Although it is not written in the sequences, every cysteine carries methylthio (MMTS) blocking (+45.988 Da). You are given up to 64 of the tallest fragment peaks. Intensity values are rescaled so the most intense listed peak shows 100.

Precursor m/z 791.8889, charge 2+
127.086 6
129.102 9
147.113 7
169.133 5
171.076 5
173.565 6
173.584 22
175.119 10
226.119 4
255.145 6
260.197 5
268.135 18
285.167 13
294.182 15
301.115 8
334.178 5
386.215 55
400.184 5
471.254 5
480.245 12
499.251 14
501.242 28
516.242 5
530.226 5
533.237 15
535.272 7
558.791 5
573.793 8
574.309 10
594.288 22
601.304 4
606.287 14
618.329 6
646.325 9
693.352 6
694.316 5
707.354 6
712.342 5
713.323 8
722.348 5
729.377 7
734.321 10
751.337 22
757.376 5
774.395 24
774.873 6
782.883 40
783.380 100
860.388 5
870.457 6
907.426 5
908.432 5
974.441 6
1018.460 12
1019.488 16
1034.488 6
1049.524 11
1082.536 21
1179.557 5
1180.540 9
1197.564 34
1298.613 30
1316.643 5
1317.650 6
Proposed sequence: QRPVQNFPDDGGPR (near certain)
Mods: none
Chemical formula: C67H103N23O22
Calculated mass: 1581.7648 Da
Explained intensity: 47%
Backbone bonds with an ion: 7 of 13
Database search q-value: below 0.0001
From protein: Homocysteine-responsive endoplasmic reticulum-resident ubiquitin-like domain member 1 protein (Herpud1, Q9JJK5)
Position in protein: 312-325
Species: Mus musculus
Residues the ladder does not order: Q1-R2, P3-Q5, P8-D9, G11-P13
Marked peaks: y1 = 175.119, y4 = 386.215, y5 = 501.242, y7 = 713.323, y8 = 860.388, y9 = 974.441, y12 = 1298.613, b2 = 285.167, b7 = 870.457, b9 = 1082.536, b10 = 1197.564, y2-NH3 = 255.145, b10-H2O = 1179.557, b10-NH3 = 1180.540, p-H2O²⁺ = 782.883, p-NH3²⁺ = 783.380

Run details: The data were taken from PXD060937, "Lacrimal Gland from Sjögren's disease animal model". The analysed material came from Mus musculus. The study compares the lacrimal gland proteome of a mouse model of Sjögren's disease and aqueous-deficient dry eye with wild-type control mice. Lacrimal glands from 38-week-old male NOD-derived NOR/LtJ mice and age- and sex-matched BALB/c controls were analysed by label-free quantitative proteomics. Experimental condition: material: lacrimal gland; strain: BALB/c; health: healthy control; time: 38 weeks of age; extract: urea lysate, S-Trap tryptic digest. Cleavage enzyme: trypsin. Spectra were recorded on Orbitrap Fusion ETD using HCD fragmentation.